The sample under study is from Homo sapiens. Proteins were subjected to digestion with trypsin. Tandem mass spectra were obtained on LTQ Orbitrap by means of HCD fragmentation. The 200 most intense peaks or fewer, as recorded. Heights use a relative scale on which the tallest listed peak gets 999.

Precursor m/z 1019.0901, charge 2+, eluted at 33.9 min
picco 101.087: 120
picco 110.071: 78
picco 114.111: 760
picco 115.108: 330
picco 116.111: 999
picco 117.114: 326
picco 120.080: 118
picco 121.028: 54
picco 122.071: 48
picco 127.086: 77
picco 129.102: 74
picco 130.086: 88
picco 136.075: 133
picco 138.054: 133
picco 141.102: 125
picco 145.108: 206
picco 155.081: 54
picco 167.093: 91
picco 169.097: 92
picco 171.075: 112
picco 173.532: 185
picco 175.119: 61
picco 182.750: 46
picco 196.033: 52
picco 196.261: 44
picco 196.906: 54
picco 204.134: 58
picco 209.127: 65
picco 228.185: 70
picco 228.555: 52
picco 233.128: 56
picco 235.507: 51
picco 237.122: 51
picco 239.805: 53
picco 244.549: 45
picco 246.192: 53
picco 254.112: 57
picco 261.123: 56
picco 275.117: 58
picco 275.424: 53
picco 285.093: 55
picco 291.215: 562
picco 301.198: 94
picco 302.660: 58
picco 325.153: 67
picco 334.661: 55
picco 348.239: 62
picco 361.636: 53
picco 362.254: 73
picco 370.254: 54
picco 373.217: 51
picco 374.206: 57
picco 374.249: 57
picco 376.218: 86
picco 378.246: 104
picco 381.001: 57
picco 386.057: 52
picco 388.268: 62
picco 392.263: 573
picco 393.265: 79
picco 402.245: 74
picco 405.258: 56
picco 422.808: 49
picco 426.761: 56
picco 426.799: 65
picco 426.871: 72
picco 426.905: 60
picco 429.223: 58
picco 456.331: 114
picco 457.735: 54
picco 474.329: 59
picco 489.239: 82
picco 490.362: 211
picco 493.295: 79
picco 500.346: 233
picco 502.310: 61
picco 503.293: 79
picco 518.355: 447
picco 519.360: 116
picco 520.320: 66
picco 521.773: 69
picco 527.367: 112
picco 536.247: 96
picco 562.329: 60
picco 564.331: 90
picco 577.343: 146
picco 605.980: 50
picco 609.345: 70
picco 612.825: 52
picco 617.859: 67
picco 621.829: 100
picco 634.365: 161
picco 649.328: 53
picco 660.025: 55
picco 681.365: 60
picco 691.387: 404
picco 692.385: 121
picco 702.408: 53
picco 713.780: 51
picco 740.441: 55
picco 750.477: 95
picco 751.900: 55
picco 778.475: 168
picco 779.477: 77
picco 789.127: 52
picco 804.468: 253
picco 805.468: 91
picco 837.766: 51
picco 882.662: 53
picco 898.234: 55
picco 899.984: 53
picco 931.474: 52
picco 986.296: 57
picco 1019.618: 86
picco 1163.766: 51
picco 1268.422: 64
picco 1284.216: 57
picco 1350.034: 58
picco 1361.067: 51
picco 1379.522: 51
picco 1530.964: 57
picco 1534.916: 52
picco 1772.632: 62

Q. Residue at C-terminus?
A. Lysine (K).

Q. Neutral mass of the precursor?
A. 2036.166 Da, which is the difference m/z − 1.00728 multiplied by 2.

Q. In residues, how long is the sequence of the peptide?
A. 15 residues long.

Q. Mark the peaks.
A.
114.111 → tag reporter
115.108 → tag reporter
116.111 → tag reporter
117.114 → tag reporter
136.075 → immonium Y
145.108 → intact tag
291.215 → y1
374.206 → internal PYI
374.249 → y2-H2O
392.263 → y2
393.265 → y2 13C
490.362 → a2
500.346 → b2-H2O
502.310 → y3-H2O
503.293 → y3-NH3
518.355 → b2
519.360 → b2 13C
520.320 → y3
577.343 → y4
634.365 → y5
691.387 → y6
692.385 → y6 13C
702.408 → b10 2+
750.477 → a4
751.900 → y13-NH3 2+
778.475 → b4
779.477 → b4 13C
804.468 → y7
805.468 → y7 13C

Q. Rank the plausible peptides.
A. [+144.1021]-TK[+144.1021]PYIQVDIGGGQTK[+144.1021], probability 99%

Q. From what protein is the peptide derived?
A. Endoplasmic reticulum chaperone BiP (HSPA5, P11021), residues 124 to 138.

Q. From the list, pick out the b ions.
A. b2, b4 and b10.